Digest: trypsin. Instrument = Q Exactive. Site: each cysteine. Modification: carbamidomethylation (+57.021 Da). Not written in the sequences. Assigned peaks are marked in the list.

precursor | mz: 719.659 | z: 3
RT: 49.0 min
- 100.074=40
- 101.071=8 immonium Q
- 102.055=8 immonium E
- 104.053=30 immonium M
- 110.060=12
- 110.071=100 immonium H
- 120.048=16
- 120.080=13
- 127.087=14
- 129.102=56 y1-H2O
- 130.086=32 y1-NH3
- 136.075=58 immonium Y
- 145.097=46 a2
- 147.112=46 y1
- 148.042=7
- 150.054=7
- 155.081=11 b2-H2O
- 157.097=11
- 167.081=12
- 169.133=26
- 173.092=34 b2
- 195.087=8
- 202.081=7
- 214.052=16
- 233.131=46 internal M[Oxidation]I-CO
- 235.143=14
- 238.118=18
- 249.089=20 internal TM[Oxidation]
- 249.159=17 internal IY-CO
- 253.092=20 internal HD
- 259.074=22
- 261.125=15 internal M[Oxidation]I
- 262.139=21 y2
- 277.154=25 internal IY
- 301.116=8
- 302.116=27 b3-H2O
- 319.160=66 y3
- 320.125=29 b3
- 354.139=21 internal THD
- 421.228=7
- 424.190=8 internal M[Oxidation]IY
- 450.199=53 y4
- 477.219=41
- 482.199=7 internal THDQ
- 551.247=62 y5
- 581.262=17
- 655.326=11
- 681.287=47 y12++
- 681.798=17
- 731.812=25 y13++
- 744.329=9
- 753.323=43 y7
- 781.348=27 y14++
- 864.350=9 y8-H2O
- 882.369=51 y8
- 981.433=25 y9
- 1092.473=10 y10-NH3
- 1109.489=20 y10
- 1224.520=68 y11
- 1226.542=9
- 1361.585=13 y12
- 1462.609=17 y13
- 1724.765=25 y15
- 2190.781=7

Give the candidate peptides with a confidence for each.
ATM[Oxidation]IYVTHDQVEAMTMGDK
Assignment confidence: secure

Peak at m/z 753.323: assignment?
The ion y7 accounts for m/z 753.323: the last 7 residues (AMTMGDK), charge 1+.

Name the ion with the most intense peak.
At m/z 110.071: immonium H, corresponding to the immonium ion of histidine.